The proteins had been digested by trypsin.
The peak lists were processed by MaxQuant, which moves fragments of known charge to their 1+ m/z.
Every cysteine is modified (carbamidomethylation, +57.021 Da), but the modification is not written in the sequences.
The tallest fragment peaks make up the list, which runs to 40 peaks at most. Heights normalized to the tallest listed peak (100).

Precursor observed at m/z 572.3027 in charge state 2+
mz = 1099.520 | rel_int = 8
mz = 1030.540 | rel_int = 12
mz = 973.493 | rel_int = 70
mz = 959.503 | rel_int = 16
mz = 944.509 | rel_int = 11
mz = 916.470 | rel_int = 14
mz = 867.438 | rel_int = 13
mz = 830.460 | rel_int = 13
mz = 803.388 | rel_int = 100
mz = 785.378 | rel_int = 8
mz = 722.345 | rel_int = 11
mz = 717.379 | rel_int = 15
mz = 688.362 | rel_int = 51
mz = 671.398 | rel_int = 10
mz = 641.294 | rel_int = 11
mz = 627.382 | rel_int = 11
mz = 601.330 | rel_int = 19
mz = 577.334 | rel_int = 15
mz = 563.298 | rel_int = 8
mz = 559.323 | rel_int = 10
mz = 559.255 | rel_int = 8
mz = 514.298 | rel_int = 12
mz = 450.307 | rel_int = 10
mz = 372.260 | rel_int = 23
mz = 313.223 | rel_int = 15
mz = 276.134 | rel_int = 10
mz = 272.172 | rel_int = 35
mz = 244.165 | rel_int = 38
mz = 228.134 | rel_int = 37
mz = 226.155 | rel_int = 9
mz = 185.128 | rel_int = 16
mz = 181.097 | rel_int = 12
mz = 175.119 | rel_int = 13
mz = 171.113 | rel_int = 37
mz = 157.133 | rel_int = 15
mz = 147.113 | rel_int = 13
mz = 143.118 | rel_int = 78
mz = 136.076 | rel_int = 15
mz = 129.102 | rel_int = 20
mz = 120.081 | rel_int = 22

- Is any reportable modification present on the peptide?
  Modifications to report: none.

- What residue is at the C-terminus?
  R, that is, arginine.

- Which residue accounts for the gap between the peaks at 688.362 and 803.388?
  The gap amounts to 115.026; the matching residue is aspartate (D) at residue mass 115.027.

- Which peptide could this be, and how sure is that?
  GLGLDSSLEPR
Estimated confidence: near certain, 99%
Alternatives: nothing close

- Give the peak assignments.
  175.119 → y1
272.172 → y2
514.298 → y4
601.330 → y5
688.362 → y6
803.388 → y7
916.470 → y8
973.493 → y9
171.113 → b2
228.134 → b3
785.378 → y7-18
143.118 → a2
563.298 → p-18(2+)

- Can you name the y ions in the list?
  y1, y2, y4, y5, y6, y7, y8 and y9.